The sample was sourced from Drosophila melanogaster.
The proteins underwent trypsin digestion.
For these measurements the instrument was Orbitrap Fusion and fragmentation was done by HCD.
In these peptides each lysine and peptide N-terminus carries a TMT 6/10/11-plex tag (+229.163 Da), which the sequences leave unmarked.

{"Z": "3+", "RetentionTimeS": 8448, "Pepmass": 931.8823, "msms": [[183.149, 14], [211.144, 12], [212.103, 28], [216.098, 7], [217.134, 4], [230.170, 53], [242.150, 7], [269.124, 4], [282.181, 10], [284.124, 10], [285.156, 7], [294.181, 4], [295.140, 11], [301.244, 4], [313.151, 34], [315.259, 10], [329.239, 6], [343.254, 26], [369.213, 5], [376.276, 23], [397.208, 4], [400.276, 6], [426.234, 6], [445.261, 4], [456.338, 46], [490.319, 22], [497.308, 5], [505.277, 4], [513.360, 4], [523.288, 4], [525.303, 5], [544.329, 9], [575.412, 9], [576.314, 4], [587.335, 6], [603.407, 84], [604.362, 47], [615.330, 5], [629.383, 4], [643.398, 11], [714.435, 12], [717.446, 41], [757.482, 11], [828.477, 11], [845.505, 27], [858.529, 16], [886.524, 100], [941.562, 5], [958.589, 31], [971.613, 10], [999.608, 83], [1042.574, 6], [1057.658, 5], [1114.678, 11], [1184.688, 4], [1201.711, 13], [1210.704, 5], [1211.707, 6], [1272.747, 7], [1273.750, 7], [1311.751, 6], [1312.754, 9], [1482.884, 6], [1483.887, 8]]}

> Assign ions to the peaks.
376.276 = y1 +K, 490.319 = y2 +N, 604.362 = y3 +N, 717.446 = y4 +L, 845.505 = y5 +Q, 958.589 = y6 +L, 1057.658 = y7 +V, 1114.678 = y8 +G, 1201.711 = y9 +S, 1272.747 = y10 +A, 1482.884 = y12 +PL, 343.254 = b1 +I, 456.338 = b2 +L, 603.407 = b3 +F, 757.482 = b5 +PG, 886.524 = b6 +E, 999.608 = b7 +I, 1210.704 = b9 +PN, 1311.751 = b10 +T, 587.335 = y3-NH3, 828.477 = y5-NH3, 941.562 = y6-NH3, 1184.688 = y9-NH3, 315.259 = a1, 575.412 = a3, 858.529 = a6, 971.613 = a7, 183.149 = IP-CO internal, 211.144 = IP internal, 212.103 = PN internal, 216.098 = NT internal, 242.150 = LQ internal, 282.181 = PLA internal, 284.124 = PGE internal, 295.140 = PNT-H2O internal, 313.151 = PNT internal, 369.213 = PLAS internal, 397.208 = PGEI internal, 426.234 = IPNT internal, 523.288 = PNTPL internal, 525.303 = PLASGV internal, 230.170 = intact tag, 1211.707 = b9 iso1, 1273.750 = y10 iso1, 1312.754 = b10 iso1, 1483.887 = y12 iso1

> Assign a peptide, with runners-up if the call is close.
ILFPGEIPNTPLASGVLQLNNK
Confidence: 0.99